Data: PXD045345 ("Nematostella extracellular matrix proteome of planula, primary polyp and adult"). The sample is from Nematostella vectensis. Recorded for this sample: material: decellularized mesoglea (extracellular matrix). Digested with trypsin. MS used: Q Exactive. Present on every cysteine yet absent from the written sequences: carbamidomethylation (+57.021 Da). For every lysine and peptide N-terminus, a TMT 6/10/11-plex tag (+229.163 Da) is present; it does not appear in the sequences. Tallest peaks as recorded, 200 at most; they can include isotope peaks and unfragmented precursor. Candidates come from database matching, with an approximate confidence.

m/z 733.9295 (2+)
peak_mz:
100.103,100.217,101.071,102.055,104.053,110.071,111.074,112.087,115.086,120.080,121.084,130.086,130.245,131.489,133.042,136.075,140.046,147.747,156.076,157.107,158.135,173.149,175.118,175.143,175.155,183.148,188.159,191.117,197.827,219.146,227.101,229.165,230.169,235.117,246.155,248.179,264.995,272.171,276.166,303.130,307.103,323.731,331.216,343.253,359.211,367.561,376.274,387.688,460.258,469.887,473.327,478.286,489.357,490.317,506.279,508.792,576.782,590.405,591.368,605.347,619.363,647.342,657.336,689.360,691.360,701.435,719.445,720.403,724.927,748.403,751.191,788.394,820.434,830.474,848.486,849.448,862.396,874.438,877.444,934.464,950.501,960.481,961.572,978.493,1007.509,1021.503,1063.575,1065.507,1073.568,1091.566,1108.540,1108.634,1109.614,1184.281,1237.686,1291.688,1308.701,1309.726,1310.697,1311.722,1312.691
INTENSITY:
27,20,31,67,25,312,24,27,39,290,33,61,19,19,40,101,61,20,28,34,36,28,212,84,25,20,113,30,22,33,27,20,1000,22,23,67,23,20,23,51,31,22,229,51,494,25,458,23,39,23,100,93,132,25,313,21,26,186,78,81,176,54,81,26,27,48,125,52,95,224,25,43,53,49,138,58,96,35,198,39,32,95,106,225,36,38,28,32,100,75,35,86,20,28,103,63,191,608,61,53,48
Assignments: tag ion at 230.169; b1 at 359.211; y1 at 376.274; b2 at 506.279; immonium F at 120.080; a1 at 331.216; b6 at 978.493; b4 at 748.403; b5 at 877.444; y3 at 590.405; b3 at 619.363; y5 at 848.486; y2 at 489.357; y4 at 719.445; y6 at 961.572; b7-H2O at 1073.568; b6-H2O at 960.481; a2 at 478.286; y7 at 1108.634; a3 at 591.368; b7 at 1091.566; immonium E at 102.055; a5 at 849.448; y5-H2O at 830.474; y4-H2O at 701.435; immonium F M+1 at 121.084; a6 at 950.501; a7 at 1063.575
Match: EFLEETIK (prob. 99%)
PTMs: only the fixed ones | Formula: C62[13C]8H113N11[15N]2O20 | Calculated mass: 1465.8434 Da | Intensity explained: 55% | Protein's organism: Nematostella vectensis | Order not fixed by the main ion series: none